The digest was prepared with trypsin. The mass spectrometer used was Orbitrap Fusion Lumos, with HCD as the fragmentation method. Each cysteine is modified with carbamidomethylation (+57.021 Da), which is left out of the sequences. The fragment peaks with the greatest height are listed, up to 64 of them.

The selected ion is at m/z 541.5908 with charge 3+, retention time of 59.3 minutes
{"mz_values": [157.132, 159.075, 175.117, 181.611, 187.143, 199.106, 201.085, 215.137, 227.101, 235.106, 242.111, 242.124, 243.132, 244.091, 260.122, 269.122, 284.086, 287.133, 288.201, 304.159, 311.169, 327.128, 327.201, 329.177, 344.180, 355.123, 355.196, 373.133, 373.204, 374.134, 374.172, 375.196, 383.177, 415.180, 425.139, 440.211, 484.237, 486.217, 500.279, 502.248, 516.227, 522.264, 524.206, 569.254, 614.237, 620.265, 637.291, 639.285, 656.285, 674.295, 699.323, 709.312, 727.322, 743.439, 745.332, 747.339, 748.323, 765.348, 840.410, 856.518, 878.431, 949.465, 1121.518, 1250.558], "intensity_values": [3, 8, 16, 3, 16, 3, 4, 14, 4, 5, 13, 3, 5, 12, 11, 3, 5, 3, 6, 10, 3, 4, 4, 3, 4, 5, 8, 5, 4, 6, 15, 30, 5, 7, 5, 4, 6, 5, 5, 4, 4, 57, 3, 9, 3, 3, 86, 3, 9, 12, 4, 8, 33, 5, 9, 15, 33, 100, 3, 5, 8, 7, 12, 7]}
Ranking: {"SATLEGDAIQDFAER": "almost certain"}
Modified residues: none | Chemical formula: C68H107N19O27 | Precursor mass error: -4.8 ppm | Intensity explained: 83% | Precursor neutral mass: 1621.751 Da
Fragment ions: 175.117 [y1 +R]; 304.159 [y2 +E]; 375.196 [y3 +A]; 522.264 [y4 +F]; 637.291 [y5 +D]; 765.348 [y6 +Q]; 383.177 [y6^2+]; 878.431 [y7 +I]; 949.465 [y8 +A]; 1121.518 [y10 +GD]; 1250.558 [y11 +E]; 159.075 [b2 +SA]; 260.122 [b3 +T]; 373.204 [b4 +L]; 502.248 [b5 +E]; 674.295 [b7 +GD]; 745.332 [b8 +A]; 287.133 [y2-NH3]; 620.265 [y5-NH3]; 747.339 [y6-H2O]; 748.323 [y6-NH3]; 374.172 [y6-H2O^2+]; 242.111 [b3-H2O]; 355.196 [b4-H2O]; 484.237 [b5-H2O]; 656.285 [b7-H2O]; 727.322 [b8-H2O]; 840.410 [b9-H2O]; 187.143 [internal-TL-CO]; 201.085 [internal-AE]; 215.137 [internal-TL]; 243.132 [internal-LE]; 244.091 [internal-QD]; 344.180 [internal-TLE]; 373.133 [internal-EGDA]; 415.180 [internal-LEGD]